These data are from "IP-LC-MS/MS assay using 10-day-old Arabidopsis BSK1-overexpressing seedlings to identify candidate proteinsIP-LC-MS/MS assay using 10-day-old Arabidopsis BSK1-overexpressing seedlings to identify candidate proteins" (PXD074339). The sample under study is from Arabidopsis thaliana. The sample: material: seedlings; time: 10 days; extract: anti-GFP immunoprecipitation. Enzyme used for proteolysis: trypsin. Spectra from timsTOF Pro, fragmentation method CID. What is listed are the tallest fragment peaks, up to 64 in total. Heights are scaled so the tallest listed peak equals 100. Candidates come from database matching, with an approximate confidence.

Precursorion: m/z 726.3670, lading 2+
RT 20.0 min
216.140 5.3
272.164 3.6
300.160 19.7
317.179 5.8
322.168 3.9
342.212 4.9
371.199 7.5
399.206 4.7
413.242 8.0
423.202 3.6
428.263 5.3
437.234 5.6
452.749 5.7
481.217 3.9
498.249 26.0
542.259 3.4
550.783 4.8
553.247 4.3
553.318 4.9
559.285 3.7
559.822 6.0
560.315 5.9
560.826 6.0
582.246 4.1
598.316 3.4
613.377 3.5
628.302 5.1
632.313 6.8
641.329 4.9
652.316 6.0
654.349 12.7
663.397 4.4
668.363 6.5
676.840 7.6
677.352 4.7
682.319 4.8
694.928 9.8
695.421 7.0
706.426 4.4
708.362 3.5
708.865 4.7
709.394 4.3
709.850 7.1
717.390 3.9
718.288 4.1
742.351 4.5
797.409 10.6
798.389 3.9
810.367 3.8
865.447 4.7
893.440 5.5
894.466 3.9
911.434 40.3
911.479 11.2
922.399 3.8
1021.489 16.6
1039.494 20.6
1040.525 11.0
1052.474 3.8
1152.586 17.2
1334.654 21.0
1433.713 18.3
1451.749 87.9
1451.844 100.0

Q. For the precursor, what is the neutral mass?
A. With 1.00728 as the proton mass, (m/z − 1.00728) × 2 = 1450.719 Da.

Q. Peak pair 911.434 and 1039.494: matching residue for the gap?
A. The distance between the peaks is 128.060, which fits the residue mass of glutamine (Q), 128.059.

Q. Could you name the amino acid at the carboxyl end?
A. R, that is, arginine.

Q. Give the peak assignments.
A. y4 498.249, y6 668.363, y7 797.409, y7^2+ 399.206, y8 911.434, y9 1039.494, y10 1152.586, y11^2+ 641.329, y12^2+ 676.840, b3 300.160, b4 413.242, y3-18 423.202, y4-17 481.217, y8-18 893.440, y9-18 1021.489, y11-18^2+ 632.313, y12-18 1334.654, a3 272.164, EIQ internal 371.199

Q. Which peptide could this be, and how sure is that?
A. {"VAEIQNEGLGEHR": "99%"}